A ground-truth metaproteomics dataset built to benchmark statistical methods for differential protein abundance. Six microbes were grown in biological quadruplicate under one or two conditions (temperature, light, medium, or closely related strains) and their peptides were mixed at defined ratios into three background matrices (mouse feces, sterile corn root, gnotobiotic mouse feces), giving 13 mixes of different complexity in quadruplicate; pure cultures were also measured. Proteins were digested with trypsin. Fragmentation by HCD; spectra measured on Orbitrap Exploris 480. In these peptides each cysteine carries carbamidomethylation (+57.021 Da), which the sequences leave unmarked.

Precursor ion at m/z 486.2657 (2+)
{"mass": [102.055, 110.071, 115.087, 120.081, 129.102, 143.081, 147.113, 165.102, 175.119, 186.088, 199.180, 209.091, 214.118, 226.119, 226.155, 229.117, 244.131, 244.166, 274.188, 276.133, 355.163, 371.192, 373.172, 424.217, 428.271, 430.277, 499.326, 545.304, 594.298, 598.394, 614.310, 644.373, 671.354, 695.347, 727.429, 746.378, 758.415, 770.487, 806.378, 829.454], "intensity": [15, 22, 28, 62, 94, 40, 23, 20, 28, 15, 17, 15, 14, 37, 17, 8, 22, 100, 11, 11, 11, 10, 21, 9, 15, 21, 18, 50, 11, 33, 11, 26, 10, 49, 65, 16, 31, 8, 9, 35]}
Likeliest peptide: AAANVDAAIR, 99%
Precursor error: -2.8 ppm | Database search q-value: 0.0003 | Order taken from the database: A7-I9
Marked peaks:
115.087 a2
143.081 b2
175.119 y1
214.118 b3
371.192 DAAI internal
430.277 y4
545.304 y5
644.373 y6
758.415 y7
829.454 y8